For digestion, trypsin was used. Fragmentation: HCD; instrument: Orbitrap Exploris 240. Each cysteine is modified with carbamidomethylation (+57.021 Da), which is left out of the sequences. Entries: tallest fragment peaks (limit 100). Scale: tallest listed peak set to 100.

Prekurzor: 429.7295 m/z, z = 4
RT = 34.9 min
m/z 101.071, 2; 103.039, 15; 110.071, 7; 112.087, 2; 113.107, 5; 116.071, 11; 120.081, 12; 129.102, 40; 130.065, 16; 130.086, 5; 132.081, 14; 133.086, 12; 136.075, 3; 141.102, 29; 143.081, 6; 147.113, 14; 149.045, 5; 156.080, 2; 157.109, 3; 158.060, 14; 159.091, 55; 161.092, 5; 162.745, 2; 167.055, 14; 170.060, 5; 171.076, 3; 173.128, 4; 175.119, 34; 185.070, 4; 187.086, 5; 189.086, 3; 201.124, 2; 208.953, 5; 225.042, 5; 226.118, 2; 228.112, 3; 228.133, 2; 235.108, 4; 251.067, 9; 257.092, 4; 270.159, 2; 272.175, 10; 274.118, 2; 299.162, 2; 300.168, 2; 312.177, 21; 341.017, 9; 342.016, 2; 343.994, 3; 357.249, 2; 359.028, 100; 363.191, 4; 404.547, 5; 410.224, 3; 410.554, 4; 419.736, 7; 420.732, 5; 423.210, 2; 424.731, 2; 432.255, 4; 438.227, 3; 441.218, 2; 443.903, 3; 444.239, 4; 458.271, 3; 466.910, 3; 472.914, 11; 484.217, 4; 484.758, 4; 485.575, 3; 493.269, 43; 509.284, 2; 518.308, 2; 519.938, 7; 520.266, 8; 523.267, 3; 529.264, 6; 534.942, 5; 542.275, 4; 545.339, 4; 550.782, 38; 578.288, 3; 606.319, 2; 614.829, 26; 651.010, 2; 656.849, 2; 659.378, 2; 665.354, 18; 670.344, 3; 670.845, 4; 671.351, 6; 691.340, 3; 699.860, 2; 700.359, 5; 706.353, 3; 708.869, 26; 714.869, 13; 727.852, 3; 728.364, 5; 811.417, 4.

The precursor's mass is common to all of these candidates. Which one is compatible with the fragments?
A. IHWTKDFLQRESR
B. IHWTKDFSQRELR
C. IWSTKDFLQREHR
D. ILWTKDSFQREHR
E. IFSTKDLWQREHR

C fits best. Matches among the b and y ions: 2 for A, 2 for B, 16 for C, 6 for D and 7 for E.

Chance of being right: 99%
Ion assignments: 175.119 y(1), 312.177 y(2), 441.218 y(3), 299.162 y(4)++, 363.191 y(5)++, 419.736 y(6)++, 493.269 y(7)++, 550.782 y(8)++, 614.829 y(9)++, 410.224 y(9)+++, 665.354 y(10)++, 443.903 y(10)+++, 708.869 y(11)++, 472.914 y(11)+++, 534.942 y(12)+++, 300.168 b(2), 157.109 y(1)-H2O, 423.210 y(3)-H2O, 484.758 y(7)-NH3++, 542.275 y(8)-NH3++, 606.319 y(9)-NH3++, 656.849 y(10)-NH3++, 699.860 y(11)-H2O++, 700.359 y(11)-NH3++, 272.175 a(2), 161.092 int. ST-CO, 171.076 int. ST-H2O, 189.086 int. ST, 274.118 int. WS, 101.071 Q immonium, 110.071 H immonium, 112.087 R-NH3 immonium, 120.081 F immonium, 159.091 W immonium, 410.554 y(9)+++ isotope, 444.239 y(10)+++ isotope